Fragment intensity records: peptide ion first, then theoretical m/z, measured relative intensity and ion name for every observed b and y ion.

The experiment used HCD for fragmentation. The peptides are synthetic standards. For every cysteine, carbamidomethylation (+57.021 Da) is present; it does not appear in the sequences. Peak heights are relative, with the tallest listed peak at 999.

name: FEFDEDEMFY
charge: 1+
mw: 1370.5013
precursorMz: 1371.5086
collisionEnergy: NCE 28
| M/Z | int | ion |
| --- | --- | --- |
| 277.1183 | 939 | b2 |
| 329.1496 | 187 | y2 |
| 424.1867 | 292 | b3 |
| 539.2136 | 443 | b4 |
| 668.2562 | 442 | b5 |
| 783.2832 | 830 | b6 |
| 912.3257 | 999 | b7 |
| 1043.3662 | 747 | b8 |
| 1190.4347 | 228 | b9 |

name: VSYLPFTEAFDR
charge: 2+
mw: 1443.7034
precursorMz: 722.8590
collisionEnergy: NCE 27
| M/Z | int | ion |
| --- | --- | --- |
| 175.1190 | 39 | y1 |
| 187.1077 | 39 | b2 |
| 350.1711 | 190 | b3 |
| 463.2551 | 72 | b4 |
| 491.7351 | 182 | y8(2+) |
| 508.2514 | 24 | y4 |
| 548.2771 | 65 | y9(2+) |
| 637.2940 | 18 | y5 |
| 738.3417 | 36 | y6 |
| 885.4101 | 50 | y7 |
| 982.4629 | 999 | y8 |
| 1095.5470 | 77 | y9 |
| 1258.6102 | 36 | y10 |
| 1345.6423 | 16 | y11 |

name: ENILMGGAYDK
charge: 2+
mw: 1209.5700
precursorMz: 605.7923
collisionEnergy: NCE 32
| M/Z | int | ion |
| --- | --- | --- |
| 147.1128 | 107 | y1 |
| 244.0928 | 861 | b2 |
| 262.1397 | 215 | y2 |
| 357.1768 | 325 | b3 |
| 371.1654 | 6 | y7(2+) |
| 425.2031 | 220 | y3 |
| 470.2609 | 46 | b4 |
| 496.2402 | 68 | y4 |
| 553.2617 | 134 | y5 |
| 601.3014 | 5 | b5 |
| 610.2831 | 893 | y6 |
| 741.3236 | 999 | y7 |
| 854.4077 | 667 | y8 |
| 967.4918 | 170 | y9 |
| 1081.5347 | 15 | y10 |

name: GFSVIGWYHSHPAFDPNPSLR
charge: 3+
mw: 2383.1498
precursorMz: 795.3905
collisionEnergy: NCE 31
| M/Z | int | ion |
| --- | --- | --- |
| 175.1190 | 120 | y1 |
| 205.0972 | 180 | b2 |
| 288.2030 | 20 | y2 |
| 292.1292 | 240 | b3 |
| 342.1954 | 43 | y6(2+) |
| 391.1976 | 85 | b4 |
| 472.2878 | 68 | y4 |
| 557.2880 | 70 | y10(2+) |
| 586.3307 | 21 | y5 |
| 669.3335 | 24 | y12(2+) |
| 683.3835 | 999 | y6 |
| 737.8629 | 96 | y13(2+) |
| 798.4105 | 81 | y7 |
| 819.3946 | 117 | y14(2+) |
| 912.4343 | 79 | y15(2+) |
| 940.9450 | 406 | y16(2+) |
| 945.4789 | 88 | y8 |
| 997.4870 | 267 | y17(2+) |
| 1016.5160 | 62 | y9 |
| 1047.0212 | 56 | y18(2+) |
| 1048.9843 | 16 | b19(2+) |
| 1090.5372 | 113 | y19(2+) |
| 1113.5687 | 429 | y10 |
| 1250.6277 | 89 | y11 |
| 1337.6597 | 91 | y12 |

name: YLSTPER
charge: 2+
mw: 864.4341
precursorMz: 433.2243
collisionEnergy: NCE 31
| M/Z | int | ion |
| --- | --- | --- |
| 175.1190 | 75 | y1 |
| 277.1547 | 87 | b2 |
| 304.1616 | 8 | y2 |
| 364.1867 | 9 | b3 |
| 401.2143 | 113 | y3 |
| 502.2620 | 78 | y4 |
| 589.2940 | 999 | y5 |
| 702.3781 | 156 | y6 |

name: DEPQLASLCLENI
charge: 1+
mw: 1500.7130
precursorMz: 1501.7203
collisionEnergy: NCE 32
| M/Z | int | ion |
| --- | --- | --- |
| 245.0768 | 129 | b2 |
| 375.1874 | 128 | y3 |
| 470.1881 | 540 | b4 |
| 488.2715 | 95 | y4 |
| 583.2722 | 999 | b5 |
| 648.3021 | 176 | y5 |
| 654.3093 | 925 | b6 |
| 741.3414 | 653 | b7 |
| 854.4254 | 340 | b8 |
| 1014.4561 | 256 | b9 |
| 1127.5402 | 282 | b10 |
| 1257.6508 | 231 | y11 |

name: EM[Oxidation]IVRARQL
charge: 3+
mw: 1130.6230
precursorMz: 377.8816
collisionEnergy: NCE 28
| M/Z | int | ion |
| --- | --- | --- |
| 132.1019 | 36 | y1 |
| 322.2036 | 119 | y5(2+) |
| 371.7378 | 576 | y6(2+) |
| 428.2798 | 999 | y7(2+) |
| 487.2987 | 28 | y4 |
| 501.7975 | 47 | y8(2+) |
| 645.3389 | 18 | b5 |

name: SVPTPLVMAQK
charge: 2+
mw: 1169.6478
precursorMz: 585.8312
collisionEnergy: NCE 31
| M/Z | int | ion |
| --- | --- | --- |
| 147.1128 | 35 | y1 |
| 187.1077 | 118 | b2 |
| 275.1714 | 12 | y2 |
| 346.2085 | 42 | y3 |
| 385.2082 | 12 | b4 |
| 393.7307 | 672 | y7(2+) |
| 444.2546 | 68 | y8(2+) |
| 477.2490 | 108 | y4 |
| 492.7810 | 205 | y9(2+) |
| 576.3174 | 126 | y5 |
| 689.4014 | 55 | y6 |
| 786.4542 | 999 | y7 |
| 887.5019 | 76 | y8 |
| 984.5547 | 292 | y9 |

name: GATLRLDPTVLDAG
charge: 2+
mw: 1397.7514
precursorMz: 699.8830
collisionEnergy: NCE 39
| M/Z | int | ion |
| --- | --- | --- |
| 129.0659 | 29 | b2 |
| 147.0764 | 150 | y2 |
| 230.1135 | 58 | b3 |
| 262.1034 | 49 | y3 |
| 343.1976 | 16 | b4 |
| 375.1874 | 14 | y4 |
| 412.7349 | 22 | b8(2+) |
| 463.2587 | 49 | b9(2+) |
| 499.2987 | 109 | b5 |
| 512.7929 | 23 | b10(2+) |
| 612.3828 | 49 | b6 |
| 727.4097 | 999 | b7 |
| 824.4625 | 30 | b8 |
| 925.5101 | 371 | b9 |
| 1024.5786 | 244 | b10 |
| 1137.6626 | 29 | b11 |
| 1252.6896 | 54 | b12 |

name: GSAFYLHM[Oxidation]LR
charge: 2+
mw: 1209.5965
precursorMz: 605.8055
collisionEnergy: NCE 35
| M/Z | int | ion |
| --- | --- | --- |
| 145.0608 | 145 | b2 |
| 175.1190 | 999 | y1 |
| 216.0979 | 304 | b3 |
| 288.2030 | 183 | y2 |
| 343.1943 | 107 | y5(2+) |
| 363.1663 | 121 | b4 |
| 424.7260 | 214 | y6(2+) |
| 435.2384 | 156 | y3 |
| 498.2602 | 213 | y7(2+) |
| 526.2296 | 101 | b5 |
| 533.7787 | 128 | y8(2+) |
| 572.2973 | 617 | y4 |
| 577.2948 | 122 | y9(2+) |
| 639.3137 | 118 | b6 |
| 685.3814 | 413 | y5 |
| 848.4447 | 352 | y6 |
| 995.5131 | 151 | y7 |

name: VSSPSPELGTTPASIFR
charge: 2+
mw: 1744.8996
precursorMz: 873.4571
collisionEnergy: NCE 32
| M/Z | int | ion |
| --- | --- | --- |
| 175.1190 | 61 | y1 |
| 187.1077 | 30 | b2 |
| 274.1397 | 26 | b3 |
| 322.1874 | 86 | y2 |
| 371.1925 | 24 | b4 |
| 435.2714 | 37 | y3 |
| 458.2245 | 37 | b5 |
| 522.3035 | 54 | y4 |
| 531.8007 | 12 | y10(2+) |
| 555.2773 | 7 | b6 |
| 596.3220 | 6 | y11(2+) |
| 644.8484 | 706 | y12(2+) |
| 684.3199 | 22 | b7 |
| 688.3644 | 66 | y13(2+) |
| 690.3933 | 548 | y6 |
| 736.8908 | 244 | y14(2+) |
| 780.4069 | 126 | y15(2+) |
| 791.4410 | 248 | y7 |
| 797.4039 | 22 | b8 |
| 823.9229 | 6 | y16(2+) |
| 854.4254 | 9 | b9 |
| 892.4887 | 216 | y8 |
| 949.5101 | 999 | y9 |
| 955.4731 | 4 | b10 |
| 1056.5208 | 6 | b11 |
| 1062.5942 | 460 | y10 |
| 1191.6368 | 124 | y11 |
| 1288.6896 | 686 | y12 |
| 1375.7216 | 162 | y13 |
| 1472.7744 | 116 | y14 |
| 1559.8064 | 21 | y15 |
| 1646.8384 | 11 | y16 |

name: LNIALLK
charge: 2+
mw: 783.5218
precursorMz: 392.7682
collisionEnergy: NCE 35
| M/Z | int | ion |
| --- | --- | --- |
| 147.1128 | 702 | y1 |
| 228.1343 | 999 | b2 |
| 260.1969 | 729 | y2 |
| 373.2809 | 485 | y3 |
| 412.2554 | 354 | b4 |
| 444.3181 | 718 | y4 |
| 557.4021 | 566 | y5 |
| 671.4450 | 687 | y6 |